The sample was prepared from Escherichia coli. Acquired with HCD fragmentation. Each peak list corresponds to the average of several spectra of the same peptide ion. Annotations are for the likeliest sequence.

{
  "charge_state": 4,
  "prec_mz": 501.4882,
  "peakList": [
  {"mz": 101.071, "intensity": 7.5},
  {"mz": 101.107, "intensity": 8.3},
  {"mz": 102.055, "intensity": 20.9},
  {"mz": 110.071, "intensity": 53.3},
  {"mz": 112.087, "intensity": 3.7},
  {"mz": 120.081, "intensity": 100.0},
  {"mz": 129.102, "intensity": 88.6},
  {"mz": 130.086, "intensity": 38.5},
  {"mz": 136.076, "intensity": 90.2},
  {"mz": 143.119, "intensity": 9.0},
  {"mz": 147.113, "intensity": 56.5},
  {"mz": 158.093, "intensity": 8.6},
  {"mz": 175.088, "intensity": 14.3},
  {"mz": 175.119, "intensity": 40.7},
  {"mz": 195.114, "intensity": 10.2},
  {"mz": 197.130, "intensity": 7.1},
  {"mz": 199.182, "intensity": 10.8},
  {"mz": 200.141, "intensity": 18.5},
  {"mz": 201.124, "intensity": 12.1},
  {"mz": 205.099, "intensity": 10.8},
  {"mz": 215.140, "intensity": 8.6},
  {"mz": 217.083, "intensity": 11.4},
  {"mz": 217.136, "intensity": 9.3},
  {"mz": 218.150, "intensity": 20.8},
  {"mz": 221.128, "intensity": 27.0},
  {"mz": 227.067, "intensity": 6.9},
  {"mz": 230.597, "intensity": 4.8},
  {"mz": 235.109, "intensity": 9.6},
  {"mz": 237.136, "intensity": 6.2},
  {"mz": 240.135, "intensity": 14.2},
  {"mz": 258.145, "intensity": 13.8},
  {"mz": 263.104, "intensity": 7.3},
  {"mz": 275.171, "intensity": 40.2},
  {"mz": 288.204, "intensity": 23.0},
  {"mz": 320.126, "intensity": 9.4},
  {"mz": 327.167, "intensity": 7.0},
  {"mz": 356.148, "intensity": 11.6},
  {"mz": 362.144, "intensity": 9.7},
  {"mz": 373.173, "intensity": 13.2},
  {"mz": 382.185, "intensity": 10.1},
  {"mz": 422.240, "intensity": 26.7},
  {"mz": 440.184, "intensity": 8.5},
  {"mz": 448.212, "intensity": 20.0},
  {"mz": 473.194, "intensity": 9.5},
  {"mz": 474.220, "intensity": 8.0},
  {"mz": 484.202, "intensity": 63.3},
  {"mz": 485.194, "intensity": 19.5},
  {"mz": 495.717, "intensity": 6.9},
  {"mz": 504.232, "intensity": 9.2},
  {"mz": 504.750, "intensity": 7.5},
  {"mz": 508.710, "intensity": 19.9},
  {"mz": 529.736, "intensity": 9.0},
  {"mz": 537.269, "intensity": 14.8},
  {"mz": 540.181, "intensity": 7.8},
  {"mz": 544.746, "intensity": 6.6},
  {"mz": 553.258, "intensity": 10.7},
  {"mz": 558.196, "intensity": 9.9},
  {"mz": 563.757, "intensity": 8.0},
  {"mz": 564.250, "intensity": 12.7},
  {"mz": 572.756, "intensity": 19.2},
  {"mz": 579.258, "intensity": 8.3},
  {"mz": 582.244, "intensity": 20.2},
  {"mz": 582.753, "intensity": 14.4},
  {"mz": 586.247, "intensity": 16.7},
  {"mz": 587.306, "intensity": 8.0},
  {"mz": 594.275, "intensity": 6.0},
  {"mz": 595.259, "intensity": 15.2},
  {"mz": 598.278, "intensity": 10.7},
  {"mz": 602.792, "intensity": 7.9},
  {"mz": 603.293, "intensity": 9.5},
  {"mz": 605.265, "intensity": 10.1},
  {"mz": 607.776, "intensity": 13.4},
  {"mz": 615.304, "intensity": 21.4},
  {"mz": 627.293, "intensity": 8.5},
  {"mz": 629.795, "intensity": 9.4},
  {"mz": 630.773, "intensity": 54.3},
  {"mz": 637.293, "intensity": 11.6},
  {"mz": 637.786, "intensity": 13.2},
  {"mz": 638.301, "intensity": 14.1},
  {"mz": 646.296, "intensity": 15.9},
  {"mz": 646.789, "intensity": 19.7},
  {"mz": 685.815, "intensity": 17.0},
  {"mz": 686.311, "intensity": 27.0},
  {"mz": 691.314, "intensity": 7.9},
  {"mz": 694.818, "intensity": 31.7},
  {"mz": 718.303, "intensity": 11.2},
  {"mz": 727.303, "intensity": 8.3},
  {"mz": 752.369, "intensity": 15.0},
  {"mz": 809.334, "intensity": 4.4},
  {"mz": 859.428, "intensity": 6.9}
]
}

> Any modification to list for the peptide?
Yes. To report: a potassium ion in place of a proton on D13.

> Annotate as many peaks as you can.
101.107 = a1 | 102.055 = imm. E | 110.071 = imm. H | 120.081 = imm. F | 129.102 = y1-H2O | 130.086 = y1-NH3 | 136.076 = imm. Y | 147.113 = y1 | 200.141 = y2-H2O | 201.124 = y2-NH3 | 205.099 = internal FG | 218.150 = y2 | 235.109 = internal AY | 237.136 = internal HV | 240.135 = b2-H2O | 258.145 = b2 | 275.171 = y3 | 356.148 = b3-NH3 | 373.173 = b3 | 382.185 = y10³⁺ | 422.240 = y4 | 484.202 = b4-H2O | 485.194 = b4-NH3 | 495.717 = y9-NH3²⁺ | 504.232 = y9²⁺ | 558.196 = y5-NH3 | 563.757 = y10-H2O²⁺ | 564.250 = y10-NH3²⁺ | 572.756 = y10²⁺ | 587.306 = a5 | 598.278 = b5-NH3 | 615.304 = b5 | 637.293 = y11-H2O²⁺ | 637.786 = y11-NH3²⁺ | 646.296 = y11²⁺ | 646.789 = y11²⁺ M+1 | 685.815 = y12-H2O²⁺ | 686.311 = y12-NH3²⁺ | 694.818 = y12²⁺ | 809.334 = y7 | 859.428 = b7

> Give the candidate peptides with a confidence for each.
1) KEDELPFHVVAYDFGAK with a potassium ion in place of a proton (+37.956 Da) (unlocalised) [99%]

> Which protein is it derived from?
Carbamoyl phosphate synthase small chain (carA, P0A6F1), residues 186 to 202.

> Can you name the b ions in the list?
b2, b3, b5 and b7.